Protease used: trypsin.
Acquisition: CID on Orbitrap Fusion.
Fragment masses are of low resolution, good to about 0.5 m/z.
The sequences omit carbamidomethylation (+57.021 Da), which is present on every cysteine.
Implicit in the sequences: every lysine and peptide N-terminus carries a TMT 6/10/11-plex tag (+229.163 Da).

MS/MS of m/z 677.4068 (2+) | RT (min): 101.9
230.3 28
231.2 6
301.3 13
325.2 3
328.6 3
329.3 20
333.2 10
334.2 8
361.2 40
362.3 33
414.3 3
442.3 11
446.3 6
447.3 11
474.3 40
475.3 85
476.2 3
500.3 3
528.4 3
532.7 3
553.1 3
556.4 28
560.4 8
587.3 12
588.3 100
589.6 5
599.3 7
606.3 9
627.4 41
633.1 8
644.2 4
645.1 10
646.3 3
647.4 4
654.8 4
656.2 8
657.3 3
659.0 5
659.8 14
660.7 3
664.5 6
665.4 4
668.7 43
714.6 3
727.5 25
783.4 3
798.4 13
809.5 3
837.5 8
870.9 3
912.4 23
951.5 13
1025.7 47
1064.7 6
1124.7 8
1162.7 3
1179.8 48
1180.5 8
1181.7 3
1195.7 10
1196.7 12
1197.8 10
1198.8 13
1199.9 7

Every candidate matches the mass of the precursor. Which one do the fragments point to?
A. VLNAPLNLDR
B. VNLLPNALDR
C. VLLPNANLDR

The peptide is VLNAPLNLDR (A).

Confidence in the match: almost certain, 99%
Annotated peaks:
| m/z | ion |
|---|---|
| 1179.8 | b9 |
| 1025.7 | y9 |
| 668.7 | prec-H2O++ |
| 627.4 | b4 |
| 556.4 | b3 |
| 727.5 | y6 |
| 912.4 | y8 |
| 329.3 | b1 |
| 798.4 | y7 |
| 301.3 | a1 |
| 951.5 | b7 |
| 442.3 | b2 |
| 837.5 | b6 |
| 599.3 | a4 |
| 1064.7 | b8 |
| 809.5 | a6 |
| 1162.7 | b9-NH3 |
| 500.3 | y4-NH3 |
| 528.4 | a3 |
| 414.3 | a2 |